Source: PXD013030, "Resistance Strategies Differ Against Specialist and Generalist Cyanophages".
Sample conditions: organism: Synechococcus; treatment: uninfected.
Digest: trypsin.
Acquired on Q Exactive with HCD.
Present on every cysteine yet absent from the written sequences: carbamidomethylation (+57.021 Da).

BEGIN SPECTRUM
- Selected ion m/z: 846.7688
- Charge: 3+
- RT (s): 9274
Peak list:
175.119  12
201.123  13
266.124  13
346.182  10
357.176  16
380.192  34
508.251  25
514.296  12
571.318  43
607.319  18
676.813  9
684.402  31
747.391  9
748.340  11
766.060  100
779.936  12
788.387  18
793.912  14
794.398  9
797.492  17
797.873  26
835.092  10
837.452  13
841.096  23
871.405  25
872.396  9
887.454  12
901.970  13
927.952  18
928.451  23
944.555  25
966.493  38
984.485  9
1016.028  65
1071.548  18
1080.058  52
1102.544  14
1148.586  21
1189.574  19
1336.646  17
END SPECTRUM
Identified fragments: 175.119 [y1 +R], 514.296 [y4 +PLE], 571.318 [y5 +G], 684.402 [y6 +I], 797.492 [y7 +L], 944.555 [y8 +F], 779.936 [y14^2+], 837.452 [y15^2+ +D], 901.970 [y16^2+ +E], 966.493 [y17^2+ +E], 1016.028 [y18^2+ +V], 1080.058 [y19^2+ +Q], 1148.586 [y20^2+ +H], 766.060 [y20^3+], 380.192 [b3 +IEH], 508.251 [b4 +Q], 607.319 [b5 +V], 748.340 [b13^2+], 797.873 [b14^2+ +V], 871.405 [b15^2+ +F], 927.952 [b16^2+ +L], 984.485 [b17^2+ +I], 1071.548 [y19-NH3^2+], 841.096 [p-NH3^3+], 266.124 [int. HQ], 928.451 [b16^2+ M+1]
Proposed peptide: IEHQVEEDRSQSGVFLIGPLER (99%)
Modifications: none | Precursor error: -1.1 ppm | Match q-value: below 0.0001 | Order taken from the database: I1-E2, R9-G13, P19-E21
Looks chimeric with: DLQFSSQVEVVDGNR, charge 2, m/z 846.91; its peaks: 346.182 [y3], 357.176 [b3], 788.387 [y7], 887.454 [y8], 1102.544 [y10], 1189.574 [y11], 1336.646 [y12]